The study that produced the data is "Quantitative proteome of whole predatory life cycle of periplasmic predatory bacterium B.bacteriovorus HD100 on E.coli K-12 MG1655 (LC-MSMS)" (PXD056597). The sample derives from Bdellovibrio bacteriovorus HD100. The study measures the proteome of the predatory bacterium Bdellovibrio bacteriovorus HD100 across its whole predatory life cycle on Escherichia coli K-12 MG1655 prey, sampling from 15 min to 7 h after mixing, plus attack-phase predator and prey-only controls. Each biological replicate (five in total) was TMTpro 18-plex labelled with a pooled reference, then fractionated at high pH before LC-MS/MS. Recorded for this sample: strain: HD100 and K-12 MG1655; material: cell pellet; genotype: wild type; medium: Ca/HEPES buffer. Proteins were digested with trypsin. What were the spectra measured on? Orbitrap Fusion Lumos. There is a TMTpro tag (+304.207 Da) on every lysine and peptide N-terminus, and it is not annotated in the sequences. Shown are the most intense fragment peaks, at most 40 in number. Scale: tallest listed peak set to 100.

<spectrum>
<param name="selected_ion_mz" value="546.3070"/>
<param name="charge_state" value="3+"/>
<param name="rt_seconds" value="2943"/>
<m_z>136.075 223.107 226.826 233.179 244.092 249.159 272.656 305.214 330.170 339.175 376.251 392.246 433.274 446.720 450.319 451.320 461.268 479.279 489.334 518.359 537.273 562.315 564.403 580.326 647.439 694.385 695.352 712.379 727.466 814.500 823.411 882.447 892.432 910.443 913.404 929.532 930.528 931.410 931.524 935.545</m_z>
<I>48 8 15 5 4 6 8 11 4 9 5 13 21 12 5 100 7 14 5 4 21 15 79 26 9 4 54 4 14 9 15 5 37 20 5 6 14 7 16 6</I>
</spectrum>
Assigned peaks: y1 +K at 451.320, y2 +L at 564.403, y3 +Y at 727.466, y4 +S at 814.500, b1 +S at 392.246, b2 +S at 479.279, b3 +T at 580.326, b4 +D at 695.352, b5 +Q at 823.411, b6 +S at 910.443, b2-18 at 461.268, b3-18 at 562.315, b6-18 at 892.432, a6 at 882.447, internal DQ at 244.092, imm. Y at 136.075, tag ion at 305.214
Sequence: SSTDQSYLK
P(correct): 0.99
Competing matches: none found
Mods: only the fixed ones; Elemental formula: C59[13C]14H119N13[15N]4O24; Theoretical neutral mass: 1635.8965 Da; Intensity explained: 70%; Cleavages seen: 8 of 8; Species: Bdellovibrio bacteriovorus